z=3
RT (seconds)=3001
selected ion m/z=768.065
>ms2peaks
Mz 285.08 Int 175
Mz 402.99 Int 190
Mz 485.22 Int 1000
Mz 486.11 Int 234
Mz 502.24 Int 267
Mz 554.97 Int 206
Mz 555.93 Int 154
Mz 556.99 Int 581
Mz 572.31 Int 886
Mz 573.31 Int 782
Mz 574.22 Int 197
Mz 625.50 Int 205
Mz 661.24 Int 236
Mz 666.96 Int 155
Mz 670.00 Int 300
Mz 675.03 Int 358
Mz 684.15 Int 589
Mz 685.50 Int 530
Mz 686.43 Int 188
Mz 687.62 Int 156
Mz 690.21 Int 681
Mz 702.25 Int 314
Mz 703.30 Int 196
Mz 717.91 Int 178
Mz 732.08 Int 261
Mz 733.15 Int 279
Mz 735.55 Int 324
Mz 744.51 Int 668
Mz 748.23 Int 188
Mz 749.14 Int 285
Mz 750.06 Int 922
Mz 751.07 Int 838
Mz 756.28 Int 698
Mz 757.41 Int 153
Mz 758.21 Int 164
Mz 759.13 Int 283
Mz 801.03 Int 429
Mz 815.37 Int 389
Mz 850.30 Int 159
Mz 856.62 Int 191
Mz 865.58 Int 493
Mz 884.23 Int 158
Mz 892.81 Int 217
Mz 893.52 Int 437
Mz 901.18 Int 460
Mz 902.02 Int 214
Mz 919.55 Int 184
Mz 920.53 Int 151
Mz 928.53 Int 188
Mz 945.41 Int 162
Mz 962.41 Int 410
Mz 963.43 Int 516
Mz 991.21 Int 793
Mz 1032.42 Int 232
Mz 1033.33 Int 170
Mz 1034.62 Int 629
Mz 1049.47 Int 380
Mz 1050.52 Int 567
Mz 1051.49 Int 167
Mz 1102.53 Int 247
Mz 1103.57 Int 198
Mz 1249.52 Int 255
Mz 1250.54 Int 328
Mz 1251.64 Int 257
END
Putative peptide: YASPVPVHVDHTAILEAPETR, high, 90%
Modified residues: none | Calculated mass: 2301.1753 Da | Explained intensity: 27% | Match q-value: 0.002 | Residues the ladder does not order: Y1-A2, P4-A13, P18-R21
Interpreted peaks: 502.24 (y4), 702.25 (y6), 815.37 (y7), 928.53 (y8), 991.21 (y18^2+), 661.24 (y18^3+), 1034.62 (y19^2+), 690.21 (y19^3+), 744.51 (b14^2+), 801.03 (b15^2+), 865.58 (b16^2+), 901.18 (b17^2+), 735.55 (b14-H2O^2+), 856.62 (b16-H2O^2+)

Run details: Peptides were produced with trypsin as the protease. The method of fragmentation was CID. Fragments were measured at unit resolution, so match them within 0.5 m/z.